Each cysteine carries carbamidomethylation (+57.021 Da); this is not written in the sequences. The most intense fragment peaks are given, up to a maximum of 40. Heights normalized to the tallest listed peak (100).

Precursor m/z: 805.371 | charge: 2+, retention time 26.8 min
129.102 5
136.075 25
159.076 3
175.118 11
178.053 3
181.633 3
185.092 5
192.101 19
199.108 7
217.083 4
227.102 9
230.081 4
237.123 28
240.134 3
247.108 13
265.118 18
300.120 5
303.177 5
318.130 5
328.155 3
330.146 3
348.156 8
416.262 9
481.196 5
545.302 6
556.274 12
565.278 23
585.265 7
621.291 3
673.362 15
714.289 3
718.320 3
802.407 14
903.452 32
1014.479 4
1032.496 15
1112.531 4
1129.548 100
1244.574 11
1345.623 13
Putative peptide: YTTDPETEQELQR - firm
Mods: none
Intensity explained: 86%
Fragment matches:
129.102 5 unknown
136.075 25 imm. Y
159.076 3 unknown
175.118 11 y1
178.053 3 unknown
181.633 3 unknown
185.092 5 unknown
192.101 19 unknown
199.108 7 internal PE-CO
217.083 4 internal TD
227.102 9 internal PE
230.081 4 unknown
237.123 28 a2
240.134 3 unknown
247.108 13 b2-H2O
265.118 18 b2
300.120 5 internal TTD-H2O
303.177 5 y2
318.130 5 internal TTD
328.155 3 unknown
330.146 3 unknown
348.156 8 b3-H2O
416.262 9 y3
481.196 5 b4
545.302 6 y4
556.274 12 y9-H2O^2
565.278 23 y9^2
585.265 7 unknown
621.291 3 unknown
673.362 15 y5
714.289 3 internal PETEQE
718.320 3 unknown
802.407 14 y6
903.452 32 y7
1014.479 4 y8-H2O
1032.496 15 y8
1112.531 4 y9-NH3
1129.548 100 y9
1244.574 11 y10
1345.623 13 y11

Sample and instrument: The sample material stems from Mus musculus. Experimental condition: material: keratinocytes; genotype: Cre-inducible TurboID-MAP3K1 transgenic. The digest was prepared with trypsin. MS instrument: Orbitrap Eclipse | fragmentation: HCD.